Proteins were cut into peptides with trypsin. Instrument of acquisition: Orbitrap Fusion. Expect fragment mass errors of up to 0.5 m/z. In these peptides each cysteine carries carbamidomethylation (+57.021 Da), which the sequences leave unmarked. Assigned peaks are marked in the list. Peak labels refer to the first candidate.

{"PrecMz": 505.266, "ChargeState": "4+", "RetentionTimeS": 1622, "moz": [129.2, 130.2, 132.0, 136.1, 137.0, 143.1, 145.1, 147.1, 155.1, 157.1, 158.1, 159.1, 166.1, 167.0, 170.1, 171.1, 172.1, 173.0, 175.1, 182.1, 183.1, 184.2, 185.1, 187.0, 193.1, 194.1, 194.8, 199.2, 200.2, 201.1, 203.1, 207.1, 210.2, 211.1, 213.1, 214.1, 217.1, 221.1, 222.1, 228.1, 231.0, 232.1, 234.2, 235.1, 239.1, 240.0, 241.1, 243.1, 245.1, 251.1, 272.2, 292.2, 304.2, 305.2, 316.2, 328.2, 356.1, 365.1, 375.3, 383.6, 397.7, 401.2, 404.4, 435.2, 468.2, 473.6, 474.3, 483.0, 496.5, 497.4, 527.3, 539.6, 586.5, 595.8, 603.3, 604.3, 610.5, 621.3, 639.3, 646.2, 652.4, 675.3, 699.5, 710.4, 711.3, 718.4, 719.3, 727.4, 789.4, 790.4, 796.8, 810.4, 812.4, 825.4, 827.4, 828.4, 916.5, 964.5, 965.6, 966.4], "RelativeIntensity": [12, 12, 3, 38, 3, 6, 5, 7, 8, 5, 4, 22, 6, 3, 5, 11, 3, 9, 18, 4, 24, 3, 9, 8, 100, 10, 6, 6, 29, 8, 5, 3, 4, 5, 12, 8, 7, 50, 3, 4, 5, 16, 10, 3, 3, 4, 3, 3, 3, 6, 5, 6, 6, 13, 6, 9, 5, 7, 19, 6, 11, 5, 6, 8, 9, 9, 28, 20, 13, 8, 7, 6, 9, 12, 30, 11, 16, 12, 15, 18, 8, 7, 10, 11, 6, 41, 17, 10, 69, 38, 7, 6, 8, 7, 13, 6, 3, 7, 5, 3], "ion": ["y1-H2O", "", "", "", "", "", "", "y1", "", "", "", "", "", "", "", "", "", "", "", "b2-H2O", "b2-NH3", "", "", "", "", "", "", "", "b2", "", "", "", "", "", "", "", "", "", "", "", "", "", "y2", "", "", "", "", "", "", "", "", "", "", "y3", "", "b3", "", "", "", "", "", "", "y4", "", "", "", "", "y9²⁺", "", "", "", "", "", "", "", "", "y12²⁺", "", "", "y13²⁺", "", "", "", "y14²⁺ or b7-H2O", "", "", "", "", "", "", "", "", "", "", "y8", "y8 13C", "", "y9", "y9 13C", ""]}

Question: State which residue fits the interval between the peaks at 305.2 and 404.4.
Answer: The gap comes to 99.2. The residue that fits is valine (V), residue mass 99.1.

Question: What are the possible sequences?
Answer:
  AQQVATEAAALHTNAHVASK (confidence 99%)